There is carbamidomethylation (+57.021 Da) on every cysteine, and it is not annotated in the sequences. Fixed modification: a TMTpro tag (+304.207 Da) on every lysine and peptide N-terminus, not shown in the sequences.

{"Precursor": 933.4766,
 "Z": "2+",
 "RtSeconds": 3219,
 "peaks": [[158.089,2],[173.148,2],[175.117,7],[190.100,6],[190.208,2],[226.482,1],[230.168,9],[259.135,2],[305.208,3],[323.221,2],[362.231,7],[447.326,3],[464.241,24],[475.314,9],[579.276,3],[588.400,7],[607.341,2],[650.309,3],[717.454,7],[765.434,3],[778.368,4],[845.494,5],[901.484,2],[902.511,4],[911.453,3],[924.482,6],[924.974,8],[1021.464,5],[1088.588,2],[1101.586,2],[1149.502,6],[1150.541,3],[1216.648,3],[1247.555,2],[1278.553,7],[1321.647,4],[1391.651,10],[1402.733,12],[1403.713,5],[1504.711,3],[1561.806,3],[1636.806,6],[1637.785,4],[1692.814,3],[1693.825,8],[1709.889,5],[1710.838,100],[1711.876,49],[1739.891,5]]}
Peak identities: 158.089: y1-17, 175.117: y1, 259.135: y2-17, 362.231: b1, 447.326: a2, 464.241: y4, 475.314: b2, 579.276: y5, 588.400: b3, 650.309: y6, 717.454: b4, 778.368: y7, 845.494: b5, 902.511: b6, 924.482: parent-18(2+), 924.974: parent-17(2+), 1021.464: y9, 1088.588: b7, 1149.502: y10, 1216.648: b8, 1278.553: y11, 1391.651: y12, 1402.733: b10, 1504.711: y13
Proposed peptides:
1. GILEQGWQADSTTR, 0.99
Modifications: only the fixed ones
Chemical formula: C74[13C]7H129N21[15N]2O27
Monoisotopic mass: 1864.9604 Da
Precursor error: -11.6 ppm
Explained intensity: 39%
Bond coverage: 11 of 13
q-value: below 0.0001
Measured neutral mass: 1864.939 Da
Order taken from the database: S11-T13

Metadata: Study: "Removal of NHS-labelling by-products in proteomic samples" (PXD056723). Species listed for the study: Homo sapiens and Bos taurus. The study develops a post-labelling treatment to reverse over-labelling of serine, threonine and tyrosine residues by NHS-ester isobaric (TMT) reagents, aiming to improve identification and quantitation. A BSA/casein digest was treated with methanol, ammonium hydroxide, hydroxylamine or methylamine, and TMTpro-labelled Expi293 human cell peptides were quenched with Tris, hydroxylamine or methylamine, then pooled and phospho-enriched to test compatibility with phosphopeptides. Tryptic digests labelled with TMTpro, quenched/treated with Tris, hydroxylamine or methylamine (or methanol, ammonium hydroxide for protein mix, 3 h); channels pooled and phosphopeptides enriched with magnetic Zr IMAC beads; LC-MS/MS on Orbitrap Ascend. Proteins were subjected to digestion with trypsin. The instrument was Orbitrap Ascend, and the fragmentation method was HCD.